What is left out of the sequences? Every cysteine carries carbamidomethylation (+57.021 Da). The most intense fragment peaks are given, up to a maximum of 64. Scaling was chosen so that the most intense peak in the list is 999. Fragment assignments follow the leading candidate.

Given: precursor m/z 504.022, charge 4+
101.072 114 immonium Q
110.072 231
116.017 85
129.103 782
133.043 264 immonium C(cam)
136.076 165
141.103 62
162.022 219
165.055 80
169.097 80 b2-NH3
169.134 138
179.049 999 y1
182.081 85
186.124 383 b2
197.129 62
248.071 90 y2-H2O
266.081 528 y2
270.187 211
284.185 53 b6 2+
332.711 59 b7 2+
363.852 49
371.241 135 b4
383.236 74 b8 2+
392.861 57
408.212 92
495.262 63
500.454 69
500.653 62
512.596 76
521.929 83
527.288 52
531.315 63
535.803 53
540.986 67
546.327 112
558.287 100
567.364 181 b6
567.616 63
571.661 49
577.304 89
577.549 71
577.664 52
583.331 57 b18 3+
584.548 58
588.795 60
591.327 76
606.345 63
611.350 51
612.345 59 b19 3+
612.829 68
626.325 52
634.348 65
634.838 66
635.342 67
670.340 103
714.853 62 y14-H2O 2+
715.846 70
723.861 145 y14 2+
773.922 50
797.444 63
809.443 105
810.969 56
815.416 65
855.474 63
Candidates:
#1 GKGKPVPTQGSRKGGALQSC | 0.90
Modified residues: only the fixed ones; Molecular formula: C83H145N29O27S; Matched intensity: 41%; Protein match: 2',3'-cyclic-nucleotide 3'-phosphodiesterase (CNP, P09543); Location: 399-418; Taxon: Homo sapiens; Neutral mass: 2012.059 Da; Specificity: one end was not made by the enzyme

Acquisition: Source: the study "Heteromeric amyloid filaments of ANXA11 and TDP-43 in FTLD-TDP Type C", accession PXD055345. Sample species: Homo sapiens. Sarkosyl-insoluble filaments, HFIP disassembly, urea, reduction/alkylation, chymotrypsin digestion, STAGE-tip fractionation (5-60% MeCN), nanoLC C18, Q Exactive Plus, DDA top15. Protease for the digest: chymotrypsin. The spectra come from Q Exactive Plus, and fragmentation was by HCD.